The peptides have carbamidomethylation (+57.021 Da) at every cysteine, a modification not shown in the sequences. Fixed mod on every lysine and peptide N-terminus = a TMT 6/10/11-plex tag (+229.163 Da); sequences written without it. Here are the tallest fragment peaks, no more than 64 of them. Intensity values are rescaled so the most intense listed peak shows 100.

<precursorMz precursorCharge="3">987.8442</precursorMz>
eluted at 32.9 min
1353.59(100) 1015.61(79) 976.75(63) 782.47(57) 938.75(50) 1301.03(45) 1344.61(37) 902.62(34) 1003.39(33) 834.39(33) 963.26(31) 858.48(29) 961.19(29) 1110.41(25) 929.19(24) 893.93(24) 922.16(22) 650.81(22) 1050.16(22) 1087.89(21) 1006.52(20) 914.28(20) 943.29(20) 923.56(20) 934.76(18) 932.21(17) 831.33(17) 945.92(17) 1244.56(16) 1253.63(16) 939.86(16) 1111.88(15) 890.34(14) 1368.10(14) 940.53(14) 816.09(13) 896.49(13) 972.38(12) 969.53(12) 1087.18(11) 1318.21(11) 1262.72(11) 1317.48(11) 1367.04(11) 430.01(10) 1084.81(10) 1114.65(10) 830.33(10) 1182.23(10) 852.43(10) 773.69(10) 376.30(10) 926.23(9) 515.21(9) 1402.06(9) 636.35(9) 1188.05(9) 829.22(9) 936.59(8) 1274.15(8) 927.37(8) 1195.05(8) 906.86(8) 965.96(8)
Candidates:
- SLAKPETDKEQDS[Phospho]EMEK	very high
Modified residues: phosphorylation on S13 | Calculated monoisotopic mass: 2960.5225 Da | Share of listed intensity explained: 28% | Backbone bonds with an ion: 7 of 16 | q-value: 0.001 | Source protein: Nuclear autoantigenic sperm protein (NASP, P49321) | Protein's organism: Homo sapiens | Measured neutral mass: 2960.511 Da | Stretches of unproven order: S1-K4, P5-E6, T7-D8, K9-E10, Q11-D12, S13-E14, M15-E16
Annotated peaks:
376.30,y1
636.35,y3
932.21,y5
831.33,y9(2+)
858.48,b4
1084.81,b6
650.81,b8(2+)
893.93,b10(2+)
1015.61,b12(2+)
834.39,y5-H3PO4
782.47,y9-H3PO4(2+)
1182.23,y14-H3PO4(2+)
1274.15,y16-H3PO4(2+)
1050.16,b13-H3PO4(2+)
1114.65,b14-H3PO4(2+)
1244.56,b16-H3PO4(2+)

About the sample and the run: Source organism: Homo sapiens. Sample details: strain: HEK293T; material: cells; extract: phosphopeptide enrichment (Fe-NTA); fraction: 6. Digestion protease: trypsin. Mass spectrometer: Orbitrap Fusion Lumos. Fragmentation method: CID. Fragment tolerance: 0.5 m/z.